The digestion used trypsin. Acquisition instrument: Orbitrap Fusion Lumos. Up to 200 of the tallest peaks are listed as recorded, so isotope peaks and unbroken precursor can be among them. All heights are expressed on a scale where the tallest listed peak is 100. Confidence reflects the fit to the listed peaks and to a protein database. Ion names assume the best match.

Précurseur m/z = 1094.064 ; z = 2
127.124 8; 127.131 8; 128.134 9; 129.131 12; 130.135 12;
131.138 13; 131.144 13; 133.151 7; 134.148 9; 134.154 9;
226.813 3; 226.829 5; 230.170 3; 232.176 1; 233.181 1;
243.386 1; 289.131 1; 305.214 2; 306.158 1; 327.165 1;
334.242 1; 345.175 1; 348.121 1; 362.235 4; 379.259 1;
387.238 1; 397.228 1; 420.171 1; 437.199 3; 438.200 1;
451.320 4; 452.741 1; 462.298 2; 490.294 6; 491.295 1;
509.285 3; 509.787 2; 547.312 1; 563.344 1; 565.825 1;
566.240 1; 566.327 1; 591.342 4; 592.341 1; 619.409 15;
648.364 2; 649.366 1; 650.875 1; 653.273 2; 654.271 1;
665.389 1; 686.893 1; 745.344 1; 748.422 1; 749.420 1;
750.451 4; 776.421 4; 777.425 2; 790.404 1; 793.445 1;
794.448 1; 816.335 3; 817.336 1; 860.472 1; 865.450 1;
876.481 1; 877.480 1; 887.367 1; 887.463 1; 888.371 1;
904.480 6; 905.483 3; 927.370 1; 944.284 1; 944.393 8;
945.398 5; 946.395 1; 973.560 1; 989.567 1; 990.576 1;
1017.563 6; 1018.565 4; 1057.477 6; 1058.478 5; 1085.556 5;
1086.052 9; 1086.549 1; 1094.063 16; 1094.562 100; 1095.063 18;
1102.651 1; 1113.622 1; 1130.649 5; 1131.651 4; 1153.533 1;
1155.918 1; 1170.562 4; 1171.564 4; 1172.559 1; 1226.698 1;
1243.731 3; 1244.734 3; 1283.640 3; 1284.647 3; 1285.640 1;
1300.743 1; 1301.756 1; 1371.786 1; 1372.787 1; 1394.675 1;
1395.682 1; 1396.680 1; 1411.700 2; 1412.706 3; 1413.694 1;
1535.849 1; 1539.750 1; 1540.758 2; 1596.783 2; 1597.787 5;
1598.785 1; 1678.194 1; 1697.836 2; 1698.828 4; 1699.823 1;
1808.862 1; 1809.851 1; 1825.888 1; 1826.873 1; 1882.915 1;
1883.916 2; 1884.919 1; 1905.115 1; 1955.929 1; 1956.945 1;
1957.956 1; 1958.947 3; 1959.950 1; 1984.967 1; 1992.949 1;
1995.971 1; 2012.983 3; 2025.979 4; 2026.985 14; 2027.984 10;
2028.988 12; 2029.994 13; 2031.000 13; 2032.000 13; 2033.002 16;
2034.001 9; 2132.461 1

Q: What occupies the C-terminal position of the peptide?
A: Arginine (R).

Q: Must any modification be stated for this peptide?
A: Yes, the peptide bears a TMTpro tag on the N-terminus.

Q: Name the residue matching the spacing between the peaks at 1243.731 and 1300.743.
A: The separation is 57.012, consistent with glycine (G) at residue mass 57.021.

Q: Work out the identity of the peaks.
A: 306.158 y2 +MR, 437.199 y3 +M, 566.240 y4 +E, 653.273 y5 +S, 816.335 y6 +Y, 887.367 y7 +A, 944.393 y8 +G, 1057.477 y9 +L, 1170.562 y10 +L, 1283.640 y11 +L, 1411.700 y12 +Q, 1539.750 y13 +Q, 1596.783 y14 +G, 1697.836 y15 +T, 1825.888 y16 +Q, 362.235 b1 +[TMTpro]-G, 490.294 b2 +Q, 591.342 b3 +T, 648.364 b4 +G, 776.421 b5 +Q, 904.480 b6 +Q, 1017.563 b7 +L, 1130.649 b8 +L, 1243.731 b9 +L, 1300.743 b10 +G, 1371.786 b11 +A, 289.131 y2-NH3, 420.171 y3-NH3, 927.370 y8-NH3, 1153.533 y10-NH3, 1394.675 y12-NH3, 1808.862 y16-NH3, 1113.622 b8-NH3, 1226.698 b9-NH3, 1995.971 b16-NH3, 334.242 a1, 462.298 a2, 563.344 a3, 748.422 a5, 876.481 a6, 989.567 a7, 1102.651 a8, 1085.556 parent-NH3²⁺, 1094.063 parent²⁺, 348.121 int(SEM), 305.214 tag ion, 127.124 reporter ion, 127.131 reporter ion, 128.134 reporter ion, 129.131 reporter ion, 130.135 reporter ion, 131.138 reporter ion, 131.144 reporter ion, 133.151 reporter ion, 134.148 reporter ion, 134.154 reporter ion, 438.200 y3 M+1, 491.295 b2 M+1, 592.341 b3 M+1, 649.366 b4 M+1, 654.271 y5 M+1, 749.420 a5 M+1, 777.425 b5 M+1, 817.336 y6 M+1, 877.480 a6 M+1, 888.371 y7 M+1, 905.483 b6 M+1, 945.398 y8 M+1, 946.395 y8 M+2, 990.576 a7 M+1, 1018.565 b7 M+1, 1058.478 y9 M+1, 1086.052 parent-NH3²⁺ M+1, 1086.549 parent-NH3²⁺ M+2, 1131.651 b8 M+1, 1171.564 y10 M+1, 1172.559 y10 M+2, 1244.734 b9 M+1, 1284.647 y11 M+1, 1285.640 y11 M+2, 1301.756 b10 M+1, 1372.787 b11 M+1, 1395.682 y12-NH3 M+1, 1396.680 y12-NH3 M+2, 1412.706 y12 M+1, 1809.851 y16-NH3 M+1

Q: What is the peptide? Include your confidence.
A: [TMTpro]-GQTGQQLLLGAYSEMMR
Estimated confidence: 99%

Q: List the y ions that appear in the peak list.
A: y2, y3, y4, y5, y6, y7, y8, y9, y10, y11, y12, y13, y14, y15 and y16.

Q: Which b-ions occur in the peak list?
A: b1, b2, b3, b4, b5, b6, b7, b8, b9, b10 and b11.

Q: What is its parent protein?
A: succinate dehydrogenase (sdhA, Q6MRQ0), residues 162 to 178.